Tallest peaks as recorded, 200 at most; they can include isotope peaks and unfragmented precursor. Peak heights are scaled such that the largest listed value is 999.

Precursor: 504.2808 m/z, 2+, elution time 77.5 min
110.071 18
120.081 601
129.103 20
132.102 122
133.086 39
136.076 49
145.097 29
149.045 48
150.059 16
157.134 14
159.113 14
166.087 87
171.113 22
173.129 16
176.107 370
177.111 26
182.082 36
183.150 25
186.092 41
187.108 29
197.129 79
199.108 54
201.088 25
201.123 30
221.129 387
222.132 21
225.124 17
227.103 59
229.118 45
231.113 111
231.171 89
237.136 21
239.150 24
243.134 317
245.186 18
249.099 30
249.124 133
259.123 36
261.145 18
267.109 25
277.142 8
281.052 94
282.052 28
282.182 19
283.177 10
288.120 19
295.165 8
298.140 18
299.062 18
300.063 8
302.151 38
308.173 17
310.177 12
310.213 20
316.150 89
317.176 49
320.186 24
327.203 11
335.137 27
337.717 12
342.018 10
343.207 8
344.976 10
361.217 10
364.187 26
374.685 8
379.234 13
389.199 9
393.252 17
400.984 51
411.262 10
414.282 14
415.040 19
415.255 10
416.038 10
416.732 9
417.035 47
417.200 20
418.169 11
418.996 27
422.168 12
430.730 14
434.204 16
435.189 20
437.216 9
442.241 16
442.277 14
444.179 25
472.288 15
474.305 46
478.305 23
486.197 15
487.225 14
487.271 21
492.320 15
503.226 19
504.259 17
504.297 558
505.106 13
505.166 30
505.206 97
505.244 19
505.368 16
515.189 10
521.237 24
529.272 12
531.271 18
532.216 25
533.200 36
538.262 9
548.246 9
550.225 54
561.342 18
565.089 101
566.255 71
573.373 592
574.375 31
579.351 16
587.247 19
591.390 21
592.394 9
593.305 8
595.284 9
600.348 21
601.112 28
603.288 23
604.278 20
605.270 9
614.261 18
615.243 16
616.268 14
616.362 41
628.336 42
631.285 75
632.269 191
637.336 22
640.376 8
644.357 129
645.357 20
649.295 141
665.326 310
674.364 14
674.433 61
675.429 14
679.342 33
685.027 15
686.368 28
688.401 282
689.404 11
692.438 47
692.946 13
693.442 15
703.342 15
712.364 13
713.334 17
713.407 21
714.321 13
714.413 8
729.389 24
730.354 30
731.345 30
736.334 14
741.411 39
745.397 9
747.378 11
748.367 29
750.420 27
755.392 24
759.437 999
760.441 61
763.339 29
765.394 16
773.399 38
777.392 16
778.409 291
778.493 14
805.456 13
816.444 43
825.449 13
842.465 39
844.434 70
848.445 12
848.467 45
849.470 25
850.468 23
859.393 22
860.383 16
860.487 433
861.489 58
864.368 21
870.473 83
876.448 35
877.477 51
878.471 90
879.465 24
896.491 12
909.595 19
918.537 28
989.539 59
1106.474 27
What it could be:
1. FTADVRSVL, confident, 99%
PTMs: none
Formula: C45H74N12O14
Intensity explained: 38%
Bond coverage: 7 of 8
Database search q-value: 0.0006
From protein: CTD nuclear envelope phosphatase 1 (CTDNEP1, O95476)
Organism: Homo sapiens
Neutral mass: 1006.547 Da
Residues whose order the peaks leave open: R6-S7
Assigned peaks:
ion	m/z
y7	759.437
imm(F)	120.081
y5	573.373
y8	860.487
a2	221.129
y6	688.401
b2	249.124
y1	132.102
b2-H2O	231.113
y2	231.171
y7 M+1	760.441
y8 M+1	861.489
y4	474.305
b3-H2O	302.151
y5 M+1	574.375
internal SV	187.108
a2 M+1	222.132
b4	435.189
internal TAD	288.120
b7	777.392
internal ADVR	442.241
internal VRSV	442.277
internal SV-CO	159.113
y6 M+1	689.404
b7++	389.199
internal VRS	343.207

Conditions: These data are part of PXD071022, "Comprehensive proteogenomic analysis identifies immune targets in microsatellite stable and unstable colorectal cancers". This sample is of Homo sapiens origin. Experimental condition: material: primary tumor tissue (colon); clinical group: colorectal adenocarcinoma; extract: HLA class I peptides (W6/32 immunoprecipitation). Digestion: none; peptides measured without protease treatment. Instrument used: Orbitrap Ascend.